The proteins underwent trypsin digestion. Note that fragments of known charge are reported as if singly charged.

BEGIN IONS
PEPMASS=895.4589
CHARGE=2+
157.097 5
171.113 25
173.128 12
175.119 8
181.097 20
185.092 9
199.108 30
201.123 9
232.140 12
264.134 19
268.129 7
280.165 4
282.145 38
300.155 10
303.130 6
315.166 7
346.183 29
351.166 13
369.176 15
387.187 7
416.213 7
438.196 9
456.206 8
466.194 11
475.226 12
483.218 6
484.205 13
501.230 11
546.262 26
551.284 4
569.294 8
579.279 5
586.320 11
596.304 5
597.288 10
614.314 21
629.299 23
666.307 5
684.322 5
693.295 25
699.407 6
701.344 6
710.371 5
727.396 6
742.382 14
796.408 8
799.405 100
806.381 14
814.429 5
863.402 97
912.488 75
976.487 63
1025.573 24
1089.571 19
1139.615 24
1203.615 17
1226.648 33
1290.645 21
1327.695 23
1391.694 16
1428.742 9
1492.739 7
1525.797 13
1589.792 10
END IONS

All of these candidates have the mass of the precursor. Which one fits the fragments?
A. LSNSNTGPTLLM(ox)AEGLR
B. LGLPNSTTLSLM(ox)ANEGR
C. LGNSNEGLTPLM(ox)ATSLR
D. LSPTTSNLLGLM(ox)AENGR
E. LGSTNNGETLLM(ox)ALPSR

Answer D: LSPTTSNLLGLM(ox)AENGR.

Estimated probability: 0.99
Matched peaks:
- y1, 175.12
- y2, 232.14
- y3, 346.18
- y4, 475.23
- y5, 546.26
- y6, 693.30
- y7, 806.38
- y8, 863.40
- y9, 976.49
- y10, 1089.57
- y11, 1203.62
- y12, 1290.65
- y13, 1391.69
- y14, 1492.74
- y15, 1589.79
- b2, 201.12
- b7, 701.34
- b8, 814.43
- y6-CH4SO, 629.30
- y7-CH4SO, 742.38
- y8-CH4SO, 799.41
- y9-CH4SO, 912.49
- y10-CH4SO, 1025.57
- y11-CH4SO, 1139.62
- y13-CH4SO, 1327.70
- y14-CH4SO, 1428.74
- y15-CH4SO, 1525.80
- b3-H2O, 280.17
- b6-H2O, 569.29
- b7-NH3, 684.32
- b12-H2O, 1226.65
- a2, 173.13
- int. SP-CO, 157.10
- int. LG, 171.11
- int. PT-H2O, 181.10
- int. SP, 185.09
- int. PT, 199.11
- int. PTT-H2O, 282.15
- int. PTT, 300.16
- int. TSN, 303.13
- int. SNL, 315.17
- int. SPTT, 387.19
- int. TSNL, 416.21
- int. PTTSN, 501.23
- int. PTTSNL, 614.31